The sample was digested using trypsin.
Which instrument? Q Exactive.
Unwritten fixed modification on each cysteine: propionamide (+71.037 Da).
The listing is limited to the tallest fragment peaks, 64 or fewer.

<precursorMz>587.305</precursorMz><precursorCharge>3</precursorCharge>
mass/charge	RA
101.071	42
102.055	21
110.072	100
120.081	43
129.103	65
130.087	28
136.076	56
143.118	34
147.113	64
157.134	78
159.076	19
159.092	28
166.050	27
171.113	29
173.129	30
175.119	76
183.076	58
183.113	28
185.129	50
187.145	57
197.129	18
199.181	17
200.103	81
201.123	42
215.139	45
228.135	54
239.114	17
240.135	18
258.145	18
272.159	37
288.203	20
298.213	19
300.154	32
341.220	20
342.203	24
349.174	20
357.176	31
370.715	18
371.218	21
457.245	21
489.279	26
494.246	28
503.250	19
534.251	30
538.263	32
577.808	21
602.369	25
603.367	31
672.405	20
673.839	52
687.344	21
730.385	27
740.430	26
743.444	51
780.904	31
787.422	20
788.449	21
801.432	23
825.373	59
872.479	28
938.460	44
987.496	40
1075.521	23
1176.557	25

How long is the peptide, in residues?
16 residues.

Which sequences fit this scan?
1. AQTLGITHLYQGQSDK 99%

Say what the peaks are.
147.113 y1
349.174 y3
534.251 y5
825.373 y7
938.460 y8
1075.521 y9
538.263 y9++
1176.557 y10
673.839 y12++
730.385 y13++
780.904 y14++
200.103 b2
129.103 y1-H2O
130.087 y1-NH3
183.076 b2-NH3
272.159 int. TLG
101.071 Q immonium
110.072 H immonium
136.076 Y immonium

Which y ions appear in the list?
y1, y3, y5, y7, y8, y9, y10, y12, y13 and y14.

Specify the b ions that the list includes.
b2.